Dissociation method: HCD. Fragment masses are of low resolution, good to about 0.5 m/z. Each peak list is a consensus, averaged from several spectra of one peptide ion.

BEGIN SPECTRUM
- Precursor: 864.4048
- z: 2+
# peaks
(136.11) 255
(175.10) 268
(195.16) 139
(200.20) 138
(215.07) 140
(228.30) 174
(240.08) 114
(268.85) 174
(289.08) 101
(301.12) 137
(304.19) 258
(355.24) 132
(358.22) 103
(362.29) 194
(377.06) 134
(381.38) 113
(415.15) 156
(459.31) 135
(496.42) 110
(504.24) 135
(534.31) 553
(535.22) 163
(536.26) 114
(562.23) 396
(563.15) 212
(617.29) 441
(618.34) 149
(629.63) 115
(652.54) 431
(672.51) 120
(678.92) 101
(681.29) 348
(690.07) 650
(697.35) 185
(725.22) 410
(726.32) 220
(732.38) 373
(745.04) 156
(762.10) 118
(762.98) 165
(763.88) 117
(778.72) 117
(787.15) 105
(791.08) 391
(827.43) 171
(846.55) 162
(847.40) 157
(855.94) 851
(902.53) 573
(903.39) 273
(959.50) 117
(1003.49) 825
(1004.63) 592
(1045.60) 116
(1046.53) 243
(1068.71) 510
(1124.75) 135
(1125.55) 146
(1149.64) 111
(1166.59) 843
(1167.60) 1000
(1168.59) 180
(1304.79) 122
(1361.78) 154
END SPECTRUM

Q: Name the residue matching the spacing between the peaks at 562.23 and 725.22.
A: Spacing 162.99 -> tyrosine (Y), residue mass 163.06.

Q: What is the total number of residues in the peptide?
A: Residues: 15.

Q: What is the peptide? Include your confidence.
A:
* FGYGHYTGIDLAEER	near certain, 99%

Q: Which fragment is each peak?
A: 1166.59 = y10, 1003.49 = y9, 1004.63 = y9 isotope, 902.53 = y8, 617.29 = y5, 652.54 = y11++, 725.22 = b6, 562.23 = b5, 791.08 = y14++, 732.38 = y6, 681.29 = y12++, 903.39 = y8 isotope, 175.10 = y1, 304.19 = y2, 136.11 = imm Y, 726.32 = b6 isotope, 697.35 = a6, 827.43 = y7-H2O, 415.15 = y3-H2O, 618.34 = y5 isotope, 504.24 = y4

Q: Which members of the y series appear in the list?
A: y1, y2, y4, y5, y6, y8, y9, y10, y11, y12 and y14.

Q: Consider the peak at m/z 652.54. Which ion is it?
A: m/z 652.54 is identified as y11++, representing the last 11 residues (HYTGIDLAEER), charge 2+.